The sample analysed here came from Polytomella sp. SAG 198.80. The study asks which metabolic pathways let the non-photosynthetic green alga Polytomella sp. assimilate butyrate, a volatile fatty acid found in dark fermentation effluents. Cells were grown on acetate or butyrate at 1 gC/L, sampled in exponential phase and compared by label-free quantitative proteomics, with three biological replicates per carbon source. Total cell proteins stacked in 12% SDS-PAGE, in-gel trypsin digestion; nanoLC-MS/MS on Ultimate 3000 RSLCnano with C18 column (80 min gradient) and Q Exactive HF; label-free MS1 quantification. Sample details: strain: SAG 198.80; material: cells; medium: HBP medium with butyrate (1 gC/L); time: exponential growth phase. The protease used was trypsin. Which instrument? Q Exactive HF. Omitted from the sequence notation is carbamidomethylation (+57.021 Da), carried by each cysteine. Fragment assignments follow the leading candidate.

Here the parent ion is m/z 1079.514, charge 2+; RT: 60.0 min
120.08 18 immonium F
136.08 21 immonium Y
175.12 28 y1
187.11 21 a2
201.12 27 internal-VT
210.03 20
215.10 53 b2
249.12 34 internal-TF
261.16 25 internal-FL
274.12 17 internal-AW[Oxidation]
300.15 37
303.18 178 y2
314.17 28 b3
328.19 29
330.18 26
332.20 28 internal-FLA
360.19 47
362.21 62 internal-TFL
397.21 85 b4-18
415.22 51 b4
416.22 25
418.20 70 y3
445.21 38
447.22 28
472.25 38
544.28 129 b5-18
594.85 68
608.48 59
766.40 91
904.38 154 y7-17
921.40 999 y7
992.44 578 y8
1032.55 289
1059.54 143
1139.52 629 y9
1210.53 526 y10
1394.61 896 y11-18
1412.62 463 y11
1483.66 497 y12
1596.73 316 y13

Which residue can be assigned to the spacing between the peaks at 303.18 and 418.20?
The spacing of 115.02 matches aspartate (D), whose residue mass is 115.03.

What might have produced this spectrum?
1. DVVTFLAW[Oxidation]AFAPYQDDQR 90%

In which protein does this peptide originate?
Cytochrome c domain-containing protein (PPAR00522_LOCUS13016, A0A7S0V9L0, Polytomella parva), residues 253 to 270.

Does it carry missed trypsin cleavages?
Missed sites: 0.

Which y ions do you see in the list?
y1, y2, y3, y7, y8, y9, y10, y11, y12 and y13.

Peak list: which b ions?
b2, b3 and b4.